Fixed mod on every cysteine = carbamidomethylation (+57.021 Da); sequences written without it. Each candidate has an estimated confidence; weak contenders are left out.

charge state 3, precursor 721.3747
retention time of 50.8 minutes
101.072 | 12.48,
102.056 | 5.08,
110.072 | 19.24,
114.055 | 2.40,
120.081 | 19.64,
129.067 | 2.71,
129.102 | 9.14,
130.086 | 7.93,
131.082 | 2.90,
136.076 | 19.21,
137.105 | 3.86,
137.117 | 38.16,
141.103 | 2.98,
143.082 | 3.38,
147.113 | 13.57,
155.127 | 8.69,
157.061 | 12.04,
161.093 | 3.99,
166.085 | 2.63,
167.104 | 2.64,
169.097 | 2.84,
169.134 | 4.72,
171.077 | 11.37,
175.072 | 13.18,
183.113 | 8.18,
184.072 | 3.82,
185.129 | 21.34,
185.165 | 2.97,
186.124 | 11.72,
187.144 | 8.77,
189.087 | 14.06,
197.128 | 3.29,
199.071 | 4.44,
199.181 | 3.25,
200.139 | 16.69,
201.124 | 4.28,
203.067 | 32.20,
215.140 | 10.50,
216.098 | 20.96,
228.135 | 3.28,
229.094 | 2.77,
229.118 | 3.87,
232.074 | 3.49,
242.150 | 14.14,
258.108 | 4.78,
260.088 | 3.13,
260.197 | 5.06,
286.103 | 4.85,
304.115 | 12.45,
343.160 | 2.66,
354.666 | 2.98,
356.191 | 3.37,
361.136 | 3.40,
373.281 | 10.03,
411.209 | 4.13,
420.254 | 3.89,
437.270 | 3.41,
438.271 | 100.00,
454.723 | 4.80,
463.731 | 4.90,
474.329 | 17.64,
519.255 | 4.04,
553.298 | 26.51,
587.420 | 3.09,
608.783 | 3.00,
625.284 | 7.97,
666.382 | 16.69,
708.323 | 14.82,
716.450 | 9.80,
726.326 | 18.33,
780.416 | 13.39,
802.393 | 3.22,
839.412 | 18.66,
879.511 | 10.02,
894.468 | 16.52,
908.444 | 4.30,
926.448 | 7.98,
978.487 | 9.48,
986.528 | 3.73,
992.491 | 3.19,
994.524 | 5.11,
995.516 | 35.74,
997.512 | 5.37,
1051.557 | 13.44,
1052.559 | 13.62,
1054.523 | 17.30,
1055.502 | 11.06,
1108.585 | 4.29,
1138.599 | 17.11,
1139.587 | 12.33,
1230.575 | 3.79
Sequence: K[Label:13C(6)15N(2)]ACADATLSQITNNIDPVGR[Label:13C(6)15N(4)]
Certainty: 99%
Molecular formula: C76[13C]12H150N22[15N]6O32S
Calculated mass: 2161.0916 Da
Matched intensity: 41%
Measured neutral mass: 2161.102 Da
Order not shown by the fragments: K1-A6, P17-V18
Peaks accounted for:
185.13  y1
242.15  y2
438.27  y4
553.30  y5
666.38  y6
780.42  y7
894.47  y8
995.52  y9
1108.59  y10
625.28  b6
726.33  b7
839.41  b8
926.45  b9
463.73  b9^2
1054.52  b10
978.49  y9-17
708.32  b7-18
354.67  b7-18^2
411.21  b8-18^2
908.44  b9-18
454.72  b9-18^2
258.11  int(ADA)
343.16  int(NID)
101.07  imm Q

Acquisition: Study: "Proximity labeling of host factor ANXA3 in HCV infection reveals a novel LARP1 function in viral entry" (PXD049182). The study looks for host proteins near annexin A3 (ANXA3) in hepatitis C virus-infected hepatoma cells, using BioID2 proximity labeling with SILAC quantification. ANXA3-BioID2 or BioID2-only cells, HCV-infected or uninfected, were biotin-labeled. The sample: organism: Homo sapiens; hepatitis C virus; strain: Huh7.5; material: cell lysate streptavidin pull-down; extract: biotinylated proteins, streptavidin enrichment, in-gel trypsin digest. Proteins were proteolysed with trypsin. Fragmentation: HCD; instrument: Q Exactive.